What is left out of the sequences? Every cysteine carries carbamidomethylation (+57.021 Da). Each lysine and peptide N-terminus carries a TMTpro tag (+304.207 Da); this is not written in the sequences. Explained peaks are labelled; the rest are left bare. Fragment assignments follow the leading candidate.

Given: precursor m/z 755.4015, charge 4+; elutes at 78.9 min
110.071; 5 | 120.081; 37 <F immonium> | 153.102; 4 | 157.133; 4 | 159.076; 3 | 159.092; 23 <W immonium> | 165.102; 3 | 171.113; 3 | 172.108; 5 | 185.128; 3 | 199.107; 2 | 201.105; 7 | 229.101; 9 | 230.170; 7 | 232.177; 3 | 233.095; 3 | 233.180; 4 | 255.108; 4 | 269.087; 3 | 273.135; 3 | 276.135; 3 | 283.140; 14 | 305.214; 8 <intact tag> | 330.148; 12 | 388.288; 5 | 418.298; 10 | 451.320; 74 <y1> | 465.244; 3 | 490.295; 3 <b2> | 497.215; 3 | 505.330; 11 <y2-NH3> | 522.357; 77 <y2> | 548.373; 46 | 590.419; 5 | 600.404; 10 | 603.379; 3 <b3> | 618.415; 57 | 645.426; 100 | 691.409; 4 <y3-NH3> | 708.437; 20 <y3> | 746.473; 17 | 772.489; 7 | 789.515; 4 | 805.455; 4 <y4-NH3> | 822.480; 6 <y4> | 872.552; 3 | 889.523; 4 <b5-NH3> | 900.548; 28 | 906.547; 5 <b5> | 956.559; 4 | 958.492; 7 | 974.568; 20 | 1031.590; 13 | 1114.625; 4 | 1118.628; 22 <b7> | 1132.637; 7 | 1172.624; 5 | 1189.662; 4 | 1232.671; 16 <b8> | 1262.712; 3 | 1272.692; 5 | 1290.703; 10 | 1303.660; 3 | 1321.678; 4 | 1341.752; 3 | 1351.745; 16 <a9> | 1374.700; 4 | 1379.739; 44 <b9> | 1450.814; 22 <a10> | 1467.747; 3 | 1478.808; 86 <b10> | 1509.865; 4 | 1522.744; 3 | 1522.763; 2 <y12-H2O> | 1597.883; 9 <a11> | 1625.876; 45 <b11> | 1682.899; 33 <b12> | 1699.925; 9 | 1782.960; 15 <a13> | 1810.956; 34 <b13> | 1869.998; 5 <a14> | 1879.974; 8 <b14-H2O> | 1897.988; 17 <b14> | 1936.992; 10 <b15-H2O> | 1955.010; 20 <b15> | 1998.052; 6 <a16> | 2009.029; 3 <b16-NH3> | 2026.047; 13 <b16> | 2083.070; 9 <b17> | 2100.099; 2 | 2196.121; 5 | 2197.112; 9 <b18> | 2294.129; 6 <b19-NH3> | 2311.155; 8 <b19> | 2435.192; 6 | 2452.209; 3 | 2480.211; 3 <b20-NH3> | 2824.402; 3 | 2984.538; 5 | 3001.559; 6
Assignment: GQIFRPDNFVFGQSGAGNNWAK, probability 99%
Elemental formula: C125[13C]14H206N34[15N]4O37
Cleavages seen: 18 of 21
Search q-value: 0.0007
Order not fixed by the main ion series: G1-Q2, F4-R5, P6-D7

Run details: The sample analysed here came from Rattus norvegicus. Experimental condition: material: hippocampus; time: aged (70 weeks old at start); tmt mix: ethanol gavage and water gavage rats; fraction: 19. enzyme=trypsin. The instrument in this experiment was Q Exactive HF.